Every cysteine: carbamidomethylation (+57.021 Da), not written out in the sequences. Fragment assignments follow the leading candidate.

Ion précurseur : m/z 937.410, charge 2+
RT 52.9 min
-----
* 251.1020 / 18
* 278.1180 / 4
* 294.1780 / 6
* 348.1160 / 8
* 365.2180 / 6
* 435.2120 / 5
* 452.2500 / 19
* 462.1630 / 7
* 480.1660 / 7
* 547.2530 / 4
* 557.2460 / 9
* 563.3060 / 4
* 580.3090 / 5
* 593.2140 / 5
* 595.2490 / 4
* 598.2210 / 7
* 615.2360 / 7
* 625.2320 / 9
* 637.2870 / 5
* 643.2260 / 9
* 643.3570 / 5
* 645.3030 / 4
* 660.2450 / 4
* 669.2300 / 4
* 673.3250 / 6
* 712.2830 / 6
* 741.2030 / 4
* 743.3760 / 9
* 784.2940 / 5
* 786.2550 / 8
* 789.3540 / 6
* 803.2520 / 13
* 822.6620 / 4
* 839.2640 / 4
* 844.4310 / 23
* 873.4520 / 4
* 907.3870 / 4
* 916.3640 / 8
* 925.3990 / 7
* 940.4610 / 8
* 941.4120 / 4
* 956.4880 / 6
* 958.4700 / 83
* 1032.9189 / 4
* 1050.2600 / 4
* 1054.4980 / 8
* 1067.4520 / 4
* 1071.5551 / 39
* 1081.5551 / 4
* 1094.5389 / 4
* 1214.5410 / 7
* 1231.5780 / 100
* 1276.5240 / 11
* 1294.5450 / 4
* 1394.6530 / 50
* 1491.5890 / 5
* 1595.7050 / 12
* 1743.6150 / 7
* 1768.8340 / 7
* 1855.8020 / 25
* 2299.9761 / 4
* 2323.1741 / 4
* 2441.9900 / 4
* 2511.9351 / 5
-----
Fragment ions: 294.1780 = y2 +FK, 365.2180 = y3 +A, 452.2500 = y4 +S, 580.3090 = y5 +Q, 743.3760 = y6 +Y, 844.4310 = y7 +T, 958.4700 = y8 +N, 1071.5551 = y9 +I, 1231.5780 = y10 +C, 1394.6530 = y11 +Y, 1595.7050 = y13 +SN, 480.1660 = b4, 643.2260 = b5 +Y, 803.2520 = b6 +C, 916.3640 = b7 +I, 940.4610 = y8-18, 1214.5410 = y10-17, 789.3540 = y13-18^2+, 348.1160 = b3-18, 462.1630 = b4-18, 625.2320 = b5-18, 786.2550 = b6-17, 1491.5890 = b12-18, 251.1020 = a2
Likeliest peptide: DYSNYCINTYQSAFK [0.99]
Mods: only the fixed ones | Elemental formula: C83H116N20O28S | Matched intensity: 68% | Cleavages seen: 11 of 14 | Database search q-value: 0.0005 | Order not shown by the fragments: D1-Y2, S3-N4, F14-K15

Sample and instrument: The protease used was trypsin. Instrument: TripleTOF 6600.